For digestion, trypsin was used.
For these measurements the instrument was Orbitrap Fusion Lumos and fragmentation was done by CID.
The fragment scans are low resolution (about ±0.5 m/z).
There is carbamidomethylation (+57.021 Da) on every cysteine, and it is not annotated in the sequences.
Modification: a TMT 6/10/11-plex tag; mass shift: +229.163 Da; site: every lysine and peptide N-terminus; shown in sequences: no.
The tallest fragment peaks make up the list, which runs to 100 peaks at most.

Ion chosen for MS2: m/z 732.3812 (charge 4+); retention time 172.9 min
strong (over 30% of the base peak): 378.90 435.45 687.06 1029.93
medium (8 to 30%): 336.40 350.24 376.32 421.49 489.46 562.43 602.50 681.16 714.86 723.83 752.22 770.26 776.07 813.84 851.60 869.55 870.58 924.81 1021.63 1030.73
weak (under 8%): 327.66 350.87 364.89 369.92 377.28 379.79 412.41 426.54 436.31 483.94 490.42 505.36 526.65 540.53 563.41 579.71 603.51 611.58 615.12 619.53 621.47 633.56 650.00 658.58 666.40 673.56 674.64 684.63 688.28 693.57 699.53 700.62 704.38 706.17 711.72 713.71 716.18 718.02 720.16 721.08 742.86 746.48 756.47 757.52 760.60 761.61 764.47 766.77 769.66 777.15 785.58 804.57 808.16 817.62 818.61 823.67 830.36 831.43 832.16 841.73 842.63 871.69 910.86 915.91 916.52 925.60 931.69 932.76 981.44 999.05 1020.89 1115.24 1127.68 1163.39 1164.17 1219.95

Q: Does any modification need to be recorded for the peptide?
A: Negative.

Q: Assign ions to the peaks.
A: 376.32: y1 +K, 489.46: y2 +L, 602.50: y3 +L, 673.56: y4 +A, 760.60: y5 +S, 817.62: y6 +G, 931.69: y7 +N, 658.58: y10(2+) +SCH, 831.43: y12(2+) +CW, 924.81: y13(2+) +W, 1029.93: y15(2+) +PI, 687.06: y15(3+), 505.36: b2 +FQ, 562.43: b3 +G, 699.53: b4 +H, 350.24: b4(2+), 756.47: b5 +G, 378.90: b5(2+), 869.55: b6 +I, 435.45: b6(2+), 752.22: b17(3+), 776.07: b18(3+) +A, 813.84: b19(3+) +L, 490.42: y2+i, 563.41: b3+i, 603.51: y3+i, 700.62: b4+i, 757.52: b5+i, 761.61: y5+i, 818.61: y6+i, 870.58: b6+i, 932.76: y7+i

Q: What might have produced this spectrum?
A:
* FQGHGIPIWCWSCHNGSALLK (secure, 99%)

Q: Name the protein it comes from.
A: Myotubularin-related protein 12 (MTMR12, Q9C0I1), residues 257 to 277.

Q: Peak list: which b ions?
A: b2, b3, b4, b5, b6, b17, b18 and b19.

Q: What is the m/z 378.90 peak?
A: That's b5(2+) at m/z 378.90, in other words the first 5 residues (FQGHG), charge 2+.

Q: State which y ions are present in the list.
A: y1, y2, y3, y4, y5, y6, y7, y10, y12, y13 and y15.